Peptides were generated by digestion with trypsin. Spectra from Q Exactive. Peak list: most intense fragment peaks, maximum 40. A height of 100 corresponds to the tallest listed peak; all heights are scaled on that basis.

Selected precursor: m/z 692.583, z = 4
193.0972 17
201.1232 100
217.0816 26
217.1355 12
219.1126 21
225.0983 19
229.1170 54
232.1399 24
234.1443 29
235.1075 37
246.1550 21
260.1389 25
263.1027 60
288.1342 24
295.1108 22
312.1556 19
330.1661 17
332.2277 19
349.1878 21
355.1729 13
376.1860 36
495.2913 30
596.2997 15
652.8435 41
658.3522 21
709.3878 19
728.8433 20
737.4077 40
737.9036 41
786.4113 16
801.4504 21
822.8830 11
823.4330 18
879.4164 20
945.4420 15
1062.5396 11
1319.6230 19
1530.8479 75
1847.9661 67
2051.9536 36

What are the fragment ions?
332.2277 [y3]; 495.2913 [y4]; 658.3522 [y5]; 786.4113 [y6]; 1319.6230 [y10]; 728.8433 [y11^2+]; 822.8830 [y13^2+]; 2051.9536 [y16]; 229.1170 [b2]; 330.1661 [b3]; 879.4164 [b7]; 312.1556 [b3-18]; 201.1232 [a2]; 349.1878 [internal-YGK]

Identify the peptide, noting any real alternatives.
* LDTWSIYMLTSHEQFEQYYGKK, probability 0.99

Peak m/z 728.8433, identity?
The identity of the m/z 728.8433 peak is y11^2+: the last 11 residues (HEQFEQYYGKK), charge 2+.

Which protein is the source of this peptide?
Methyltransferase small domain protein (BG04_3733, A0A0B6ASQ2), residues 331 to 352.